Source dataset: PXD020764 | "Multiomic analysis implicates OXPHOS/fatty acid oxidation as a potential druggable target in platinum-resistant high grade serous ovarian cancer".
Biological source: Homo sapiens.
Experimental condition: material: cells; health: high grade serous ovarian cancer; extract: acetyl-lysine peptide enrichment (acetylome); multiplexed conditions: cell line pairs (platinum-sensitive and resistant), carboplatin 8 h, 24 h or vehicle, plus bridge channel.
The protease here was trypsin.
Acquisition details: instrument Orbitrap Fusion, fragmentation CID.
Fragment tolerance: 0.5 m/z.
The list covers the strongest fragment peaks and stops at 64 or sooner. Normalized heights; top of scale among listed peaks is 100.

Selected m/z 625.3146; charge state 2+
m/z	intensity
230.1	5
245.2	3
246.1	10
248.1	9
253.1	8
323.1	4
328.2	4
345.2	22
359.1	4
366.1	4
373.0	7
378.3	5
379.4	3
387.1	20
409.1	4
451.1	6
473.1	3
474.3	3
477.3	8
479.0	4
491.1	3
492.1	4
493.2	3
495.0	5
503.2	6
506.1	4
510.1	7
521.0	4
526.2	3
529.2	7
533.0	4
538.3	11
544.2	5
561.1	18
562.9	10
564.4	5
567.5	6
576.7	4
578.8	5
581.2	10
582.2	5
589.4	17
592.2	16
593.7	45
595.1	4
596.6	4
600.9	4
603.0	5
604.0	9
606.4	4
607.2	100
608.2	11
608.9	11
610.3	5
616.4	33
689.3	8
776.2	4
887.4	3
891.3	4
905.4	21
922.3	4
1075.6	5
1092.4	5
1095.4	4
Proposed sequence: [TMT6plex]-ENSESEK[Acetyl]R 99%
PTMs: a TMT 6/10/11-plex tag on the N-terminus and acetylation on K7
Chemical formula: C47[13C]4H85N14[15N]O21
Monoisotopic mass: 1248.6149 Da
Precursor error: -0.2 ppm
Backbone bonds with an ion: 5 of 7
Protein: Peptidyl-prolyl cis-trans isomerase G (PPIG, Q13427)
Organism: Homo sapiens
Order not shown by the fragments: N2-E4
Peak annotations: [(328.2, "y(2)-NH3"), (345.2, "y(2)"), (359.1, "b(1)"), (474.3, "y(3)"), (538.3, "b(7) 2+"), (544.2, "y(4)-NH3"), (561.1, "y(4)"), (616.4, "precursor-H2O 2+"), (689.3, "b(4)"), (887.4, "b(6)-H2O"), (891.3, "y(7)"), (905.4, "b(6)"), (1075.6, "b(7)")]